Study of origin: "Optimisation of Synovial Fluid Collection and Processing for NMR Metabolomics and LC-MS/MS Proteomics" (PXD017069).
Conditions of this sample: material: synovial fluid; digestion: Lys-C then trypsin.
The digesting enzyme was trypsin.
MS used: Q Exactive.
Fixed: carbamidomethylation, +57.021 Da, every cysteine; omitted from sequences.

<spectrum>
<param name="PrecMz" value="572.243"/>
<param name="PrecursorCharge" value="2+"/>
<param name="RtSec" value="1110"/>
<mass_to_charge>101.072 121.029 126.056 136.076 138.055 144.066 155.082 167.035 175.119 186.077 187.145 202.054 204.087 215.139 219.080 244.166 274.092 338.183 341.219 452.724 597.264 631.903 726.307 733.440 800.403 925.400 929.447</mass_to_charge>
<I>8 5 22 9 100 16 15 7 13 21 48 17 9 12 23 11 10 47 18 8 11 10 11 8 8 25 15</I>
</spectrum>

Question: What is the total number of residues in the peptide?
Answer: It contains 10 residues.

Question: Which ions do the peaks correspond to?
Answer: y(1)+ at 175.12, y(2)+ at 338.18, y(5)+ at 597.26, y(6)+ at 726.31, y(8)+ at 925.40, b(2)+ at 219.08, b(2)-CH4SO+ at 155.08, imm Q at 101.07, imm Y at 136.08

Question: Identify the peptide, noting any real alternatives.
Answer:
- AM[+15.9949]AQESGDYR | 99%

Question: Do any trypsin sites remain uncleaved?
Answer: No.